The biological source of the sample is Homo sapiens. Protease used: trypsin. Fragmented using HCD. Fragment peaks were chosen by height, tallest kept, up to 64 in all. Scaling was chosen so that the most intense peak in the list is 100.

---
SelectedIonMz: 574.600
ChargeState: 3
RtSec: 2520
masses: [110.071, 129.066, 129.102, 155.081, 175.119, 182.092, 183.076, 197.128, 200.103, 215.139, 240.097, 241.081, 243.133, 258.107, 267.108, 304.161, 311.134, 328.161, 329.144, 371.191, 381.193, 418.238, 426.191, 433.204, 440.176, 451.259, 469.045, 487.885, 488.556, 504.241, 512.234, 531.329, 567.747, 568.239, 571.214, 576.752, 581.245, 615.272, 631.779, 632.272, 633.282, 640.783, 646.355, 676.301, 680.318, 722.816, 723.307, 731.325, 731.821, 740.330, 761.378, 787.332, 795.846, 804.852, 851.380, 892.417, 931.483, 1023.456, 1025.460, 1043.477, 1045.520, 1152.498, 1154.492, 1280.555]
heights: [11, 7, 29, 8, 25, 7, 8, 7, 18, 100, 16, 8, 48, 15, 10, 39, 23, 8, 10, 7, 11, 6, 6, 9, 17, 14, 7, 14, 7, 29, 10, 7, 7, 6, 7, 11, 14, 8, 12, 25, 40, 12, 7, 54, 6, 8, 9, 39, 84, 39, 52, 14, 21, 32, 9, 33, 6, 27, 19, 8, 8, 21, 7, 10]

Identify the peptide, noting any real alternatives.
1) LEQAQEMMKEAEER (0.99)

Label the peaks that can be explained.
y1 = 175.12, QA internal = 200.10, a2 = 215.14, EQ-H2O internal = 240.10, b2 = 243.13, EQ internal = 258.11, y2 = 304.16, EQA-H2O internal = 311.13, QAQ internal = 328.16, EQA internal = 329.14, b3 = 371.19, y6++ = 381.19, y3 = 433.20, y4 = 504.24, y8++ = 512.23, y9-H2O++ = 567.75, y9-NH3++ = 568.24, y9++ = 576.75, y5-H2O = 615.27, y10-H2O++ = 631.78, y10-NH3++ = 632.27, y5 = 633.28, y10++ = 640.78, y11++ = 676.30, y12-H2O++ = 731.33, y12-NH3++ = 731.82, y12++ = 740.33, y6 = 761.38, y13-H2O++ = 795.85, y13++ = 804.85, y7 = 892.42, y8 = 1023.46, y9 = 1152.50, y10 = 1280.56

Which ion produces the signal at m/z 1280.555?
It is y10 at m/z 1280.555: the last 10 residues (QEMMKEAEER), charge 1+.